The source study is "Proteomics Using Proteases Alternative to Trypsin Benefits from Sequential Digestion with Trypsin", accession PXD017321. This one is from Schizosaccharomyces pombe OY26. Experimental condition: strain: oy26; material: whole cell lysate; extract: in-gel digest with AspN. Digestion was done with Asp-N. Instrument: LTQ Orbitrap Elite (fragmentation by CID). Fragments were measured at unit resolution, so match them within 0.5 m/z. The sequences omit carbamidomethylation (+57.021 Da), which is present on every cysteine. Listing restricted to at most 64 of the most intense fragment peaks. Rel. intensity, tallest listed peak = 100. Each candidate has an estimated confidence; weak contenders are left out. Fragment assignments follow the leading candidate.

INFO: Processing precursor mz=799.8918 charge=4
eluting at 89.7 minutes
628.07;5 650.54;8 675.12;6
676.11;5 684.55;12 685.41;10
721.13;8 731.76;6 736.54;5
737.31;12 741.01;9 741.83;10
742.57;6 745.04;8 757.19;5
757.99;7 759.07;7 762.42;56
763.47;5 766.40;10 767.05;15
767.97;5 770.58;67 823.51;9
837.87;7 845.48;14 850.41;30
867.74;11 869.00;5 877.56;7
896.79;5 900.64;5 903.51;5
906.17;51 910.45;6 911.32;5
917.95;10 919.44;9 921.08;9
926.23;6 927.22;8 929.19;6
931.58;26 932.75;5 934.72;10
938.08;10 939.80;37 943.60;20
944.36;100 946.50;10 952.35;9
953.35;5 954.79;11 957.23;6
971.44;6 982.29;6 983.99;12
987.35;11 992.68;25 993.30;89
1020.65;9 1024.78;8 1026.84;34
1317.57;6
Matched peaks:
- 741.83: b15++
- 850.41: b17++
- 906.17: b26+++ or y17-H2O++
- 931.58: b18++
- 993.30: b28+++
- 1026.84: b29+++
- 1317.57: y12-H2O
ID: DTKGPEIRTGLTVGGTDYPISSGHEM(+15.99)IFTT, 90%
Mods: oxidation on M26 | Molecular formula: C138H218N36O49S | Calculated mass: 3195.5394 Da | Backbone bonds with an ion: 5 of 29 | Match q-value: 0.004 | Protein: Pyruvate kinase (pyk1, Q10208) | Position in protein: 91-120 | Organism: Schizosaccharomyces pombe | Measured neutral mass: 3195.538 Da